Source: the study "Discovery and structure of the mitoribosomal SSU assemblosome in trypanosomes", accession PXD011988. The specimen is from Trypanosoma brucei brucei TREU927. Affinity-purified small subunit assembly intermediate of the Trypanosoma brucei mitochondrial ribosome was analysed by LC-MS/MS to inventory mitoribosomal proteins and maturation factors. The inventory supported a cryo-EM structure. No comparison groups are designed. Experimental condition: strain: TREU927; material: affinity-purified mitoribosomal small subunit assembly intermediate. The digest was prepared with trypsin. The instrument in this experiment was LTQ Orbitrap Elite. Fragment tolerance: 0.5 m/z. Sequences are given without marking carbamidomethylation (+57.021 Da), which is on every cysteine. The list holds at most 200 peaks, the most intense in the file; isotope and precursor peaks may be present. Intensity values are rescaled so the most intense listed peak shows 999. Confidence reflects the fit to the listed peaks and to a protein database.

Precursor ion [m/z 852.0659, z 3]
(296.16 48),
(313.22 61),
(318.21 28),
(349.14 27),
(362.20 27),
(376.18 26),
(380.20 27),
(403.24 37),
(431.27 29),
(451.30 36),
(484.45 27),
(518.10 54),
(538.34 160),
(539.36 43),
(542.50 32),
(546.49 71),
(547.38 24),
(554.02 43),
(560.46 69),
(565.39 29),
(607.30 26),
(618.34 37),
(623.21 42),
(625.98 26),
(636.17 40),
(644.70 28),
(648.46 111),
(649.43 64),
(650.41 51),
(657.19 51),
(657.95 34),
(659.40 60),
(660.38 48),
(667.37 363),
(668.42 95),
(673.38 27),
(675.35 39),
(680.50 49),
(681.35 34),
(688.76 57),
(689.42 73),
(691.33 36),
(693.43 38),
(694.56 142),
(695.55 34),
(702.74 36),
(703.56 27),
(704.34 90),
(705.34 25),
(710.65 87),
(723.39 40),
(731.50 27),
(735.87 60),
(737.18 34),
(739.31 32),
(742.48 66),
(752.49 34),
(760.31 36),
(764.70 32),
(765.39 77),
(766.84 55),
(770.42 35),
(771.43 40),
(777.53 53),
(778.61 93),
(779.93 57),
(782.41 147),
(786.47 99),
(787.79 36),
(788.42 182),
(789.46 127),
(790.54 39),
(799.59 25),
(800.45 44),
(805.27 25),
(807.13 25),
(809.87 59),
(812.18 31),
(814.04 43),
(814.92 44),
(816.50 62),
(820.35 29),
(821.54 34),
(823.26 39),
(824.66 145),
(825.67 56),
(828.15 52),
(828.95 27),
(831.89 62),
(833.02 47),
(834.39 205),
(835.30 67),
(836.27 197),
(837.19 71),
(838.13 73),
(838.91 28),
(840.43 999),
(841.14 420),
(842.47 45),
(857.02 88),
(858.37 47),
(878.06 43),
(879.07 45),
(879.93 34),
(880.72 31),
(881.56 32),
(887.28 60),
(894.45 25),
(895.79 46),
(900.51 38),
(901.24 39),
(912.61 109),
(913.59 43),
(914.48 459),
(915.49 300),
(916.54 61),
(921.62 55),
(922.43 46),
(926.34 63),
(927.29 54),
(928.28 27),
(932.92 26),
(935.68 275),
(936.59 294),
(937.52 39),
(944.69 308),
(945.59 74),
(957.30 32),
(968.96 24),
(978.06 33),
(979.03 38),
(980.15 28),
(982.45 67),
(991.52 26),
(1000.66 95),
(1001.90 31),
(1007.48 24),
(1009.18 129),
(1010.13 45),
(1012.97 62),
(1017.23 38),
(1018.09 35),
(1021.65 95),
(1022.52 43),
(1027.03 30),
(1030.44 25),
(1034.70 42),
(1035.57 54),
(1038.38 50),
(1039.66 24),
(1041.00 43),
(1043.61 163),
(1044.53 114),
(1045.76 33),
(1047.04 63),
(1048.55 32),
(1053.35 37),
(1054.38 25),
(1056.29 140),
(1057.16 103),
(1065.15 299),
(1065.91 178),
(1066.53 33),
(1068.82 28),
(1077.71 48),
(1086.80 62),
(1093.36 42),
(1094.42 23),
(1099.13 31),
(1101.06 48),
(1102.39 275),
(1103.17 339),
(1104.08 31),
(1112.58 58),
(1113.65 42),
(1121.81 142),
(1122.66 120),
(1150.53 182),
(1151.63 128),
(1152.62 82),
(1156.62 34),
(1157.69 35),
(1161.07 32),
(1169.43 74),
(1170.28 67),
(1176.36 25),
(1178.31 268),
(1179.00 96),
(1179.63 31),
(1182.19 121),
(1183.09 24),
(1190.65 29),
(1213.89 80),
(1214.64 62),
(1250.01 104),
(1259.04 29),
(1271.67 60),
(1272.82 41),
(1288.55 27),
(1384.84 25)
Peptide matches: not identified